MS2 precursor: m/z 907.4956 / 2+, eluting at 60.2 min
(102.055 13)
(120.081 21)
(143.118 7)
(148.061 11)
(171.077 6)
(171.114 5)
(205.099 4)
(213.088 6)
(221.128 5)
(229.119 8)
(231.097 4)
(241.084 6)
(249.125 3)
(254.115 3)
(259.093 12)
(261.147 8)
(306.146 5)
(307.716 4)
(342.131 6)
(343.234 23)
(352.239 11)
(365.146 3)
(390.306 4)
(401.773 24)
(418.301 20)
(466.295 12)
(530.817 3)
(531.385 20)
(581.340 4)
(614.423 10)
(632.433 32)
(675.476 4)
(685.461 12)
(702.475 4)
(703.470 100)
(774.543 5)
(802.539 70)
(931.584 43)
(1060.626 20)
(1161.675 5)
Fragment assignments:
y1 +E: 148.061
y2 +L: 261.147
b1 +[+304.2071]-L: 418.301
b2 +L: 531.385
b3 +T: 632.433
b4 +A: 703.470
b5 +V: 802.539
b6 +E: 931.584
b7 +E: 1060.626
b8 +T: 1161.675
b3-H2O: 614.423
b4-H2O: 685.461
a1: 390.306
a4: 675.476
a5: 774.543
int AV-CO: 143.118
int AV: 171.114
int FG: 205.099
int ET-H2O: 213.088
int TF-CO: 221.128
int VE: 229.119
int ET: 231.097
int EE-H2O: 241.084
int TF: 249.125
int EE: 259.093
int TFG: 306.146
imm(E): 102.055
imm(F): 120.081
Peptide call: [+304.2071]-LLTAVEETSTFGLE, secure
Error: +4.7 ppm
Matched intensity: 82%
Bonds covered: 10 of 13

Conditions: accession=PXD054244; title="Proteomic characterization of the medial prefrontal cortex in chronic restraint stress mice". Species: Mus musculus. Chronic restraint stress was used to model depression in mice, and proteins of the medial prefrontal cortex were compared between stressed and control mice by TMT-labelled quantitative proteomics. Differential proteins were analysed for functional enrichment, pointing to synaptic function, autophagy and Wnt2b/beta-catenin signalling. Sample conditions: material: medial prefrontal cortex. For digestion, trypsin was used. Spectrometer: Orbitrap Fusion Lumos.